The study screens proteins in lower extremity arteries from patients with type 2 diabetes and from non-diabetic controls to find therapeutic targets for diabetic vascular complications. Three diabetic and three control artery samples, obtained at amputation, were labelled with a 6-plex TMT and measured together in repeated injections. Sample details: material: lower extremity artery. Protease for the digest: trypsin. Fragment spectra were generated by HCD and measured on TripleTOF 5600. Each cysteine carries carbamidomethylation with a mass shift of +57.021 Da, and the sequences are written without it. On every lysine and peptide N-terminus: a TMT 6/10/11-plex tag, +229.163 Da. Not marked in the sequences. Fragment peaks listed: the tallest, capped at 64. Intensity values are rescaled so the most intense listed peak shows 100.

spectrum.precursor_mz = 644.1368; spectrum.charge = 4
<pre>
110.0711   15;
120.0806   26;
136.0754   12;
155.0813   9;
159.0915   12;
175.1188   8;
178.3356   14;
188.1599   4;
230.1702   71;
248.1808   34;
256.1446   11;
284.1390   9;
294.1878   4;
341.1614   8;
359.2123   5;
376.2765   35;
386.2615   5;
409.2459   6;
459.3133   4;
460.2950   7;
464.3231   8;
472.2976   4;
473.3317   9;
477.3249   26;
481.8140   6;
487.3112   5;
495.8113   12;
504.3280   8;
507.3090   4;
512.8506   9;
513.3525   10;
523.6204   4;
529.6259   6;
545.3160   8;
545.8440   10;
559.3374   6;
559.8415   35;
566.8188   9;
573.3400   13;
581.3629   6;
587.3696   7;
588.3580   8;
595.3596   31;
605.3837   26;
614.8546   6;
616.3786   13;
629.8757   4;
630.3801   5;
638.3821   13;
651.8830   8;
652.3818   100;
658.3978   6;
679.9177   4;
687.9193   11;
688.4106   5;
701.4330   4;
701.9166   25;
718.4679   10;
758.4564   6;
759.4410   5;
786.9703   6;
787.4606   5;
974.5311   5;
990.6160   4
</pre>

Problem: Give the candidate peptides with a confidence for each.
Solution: KQFGAQANVIGPWIQTK (0.99)

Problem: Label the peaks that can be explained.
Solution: {"b(8) 2+": 652.3818, "intact tag": 230.1702, "y(1)": 376.2765, "b(6) 2+": 559.8415, "b(7) 2+": 595.3596, "F immonium": 120.0806, "y(3)": 605.3837, "y(2)": 477.3249, "b(9) 2+": 701.9166, "W immonium": 159.0915, "b(5) 2+": 495.8113, "PW-CO internal": 256.1446, "y(4)": 718.4679, "GP internal": 155.0813, "PW internal": 284.1390, "y(3)-NH3": 588.3580, "GPW internal": 341.1614, "y(3)-H2O": 587.3696, "b(4) 2+": 460.2950, "b(11) 2+": 786.9703, "b(10) 2+": 758.4564, "y(3)-H2O 2+": 294.1878, "b(5)": 990.6160, "y(2)-H2O": 459.3133}

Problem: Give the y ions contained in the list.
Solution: y1, y2, y3 and y4.

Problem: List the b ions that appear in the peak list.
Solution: b4, b5, b6, b7, b8, b9, b10 and b11.

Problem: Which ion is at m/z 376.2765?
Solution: The peak at m/z 376.2765 belongs to y(1), i.e. the last residue (K), charge 1+.